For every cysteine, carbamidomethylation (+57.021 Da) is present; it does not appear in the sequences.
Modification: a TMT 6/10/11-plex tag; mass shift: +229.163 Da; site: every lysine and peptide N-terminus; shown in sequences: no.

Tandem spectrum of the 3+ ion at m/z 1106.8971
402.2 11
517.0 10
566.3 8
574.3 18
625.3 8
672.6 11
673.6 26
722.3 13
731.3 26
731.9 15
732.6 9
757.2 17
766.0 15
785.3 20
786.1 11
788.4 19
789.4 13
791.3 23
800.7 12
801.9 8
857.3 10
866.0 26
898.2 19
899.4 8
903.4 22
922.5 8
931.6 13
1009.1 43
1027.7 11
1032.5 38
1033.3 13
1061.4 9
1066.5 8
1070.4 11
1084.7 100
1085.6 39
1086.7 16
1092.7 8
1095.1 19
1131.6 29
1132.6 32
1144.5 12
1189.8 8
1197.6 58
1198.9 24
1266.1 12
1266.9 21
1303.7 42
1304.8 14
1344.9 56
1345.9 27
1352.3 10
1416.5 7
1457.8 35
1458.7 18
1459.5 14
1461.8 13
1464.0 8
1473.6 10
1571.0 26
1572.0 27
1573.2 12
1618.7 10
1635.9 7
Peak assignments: b2 at 402.2, b4 at 574.3, y5 at 625.3, b5 at 673.6, b14-H2O^2+ at 766.0, y6 at 785.3, y6 13C at 786.1, b6 at 788.4, b6 13C at 789.4, b16-H2O^2+ at 866.0, y7 at 898.2, y7 13C at 899.4, b7 at 903.4, b17-H2O^2+ at 922.5, b17^2+ at 931.6, y8 at 1027.7, b8 at 1032.5, b8 13C at 1033.3, b19^2+ at 1061.4, y9-H2O or y19^2+ at 1066.5, y9 at 1084.7, y9 13C at 1085.6, b9 at 1131.6, y21^2+ at 1144.5, y10 at 1197.6, y23^2+ at 1266.1, b11 at 1303.7, b11 13C at 1304.8, y11 at 1344.9, y11 13C at 1345.9, b25^2+ at 1416.5, y12 at 1457.8, y12 13C at 1458.7, b13 at 1461.8, b26-H2O^2+ at 1464.0, y13 at 1571.0, y13 13C at 1572.0, b15 at 1635.9
Possible peptides:
1. TATAVDDEVGDGTSSIILFIGELCHIAER (confidence 99%)
PTMs: only the fixed ones | Chemical formula: C140[13C]4H233N36[15N]O50S | Calculated monoisotopic mass: 3317.6652 Da | Error: +1.3 ppm | Explained intensity: 68% | Backbone bonds with an ion: 20 of 28 | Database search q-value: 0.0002 | Taxon: Paratrimastix pyriformis | Neutral mass: 3317.669 Da

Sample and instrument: Source species: Paratrimastix pyriformis. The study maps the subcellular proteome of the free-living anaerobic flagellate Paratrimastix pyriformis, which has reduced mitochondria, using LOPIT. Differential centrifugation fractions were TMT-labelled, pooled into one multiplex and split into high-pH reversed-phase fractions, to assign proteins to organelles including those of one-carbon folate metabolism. Peptides were generated by digestion with trypsin. Precursors were fragmented using CID; instrument: Orbitrap Fusion. Fragments were measured at unit resolution, so match them within 0.5 m/z.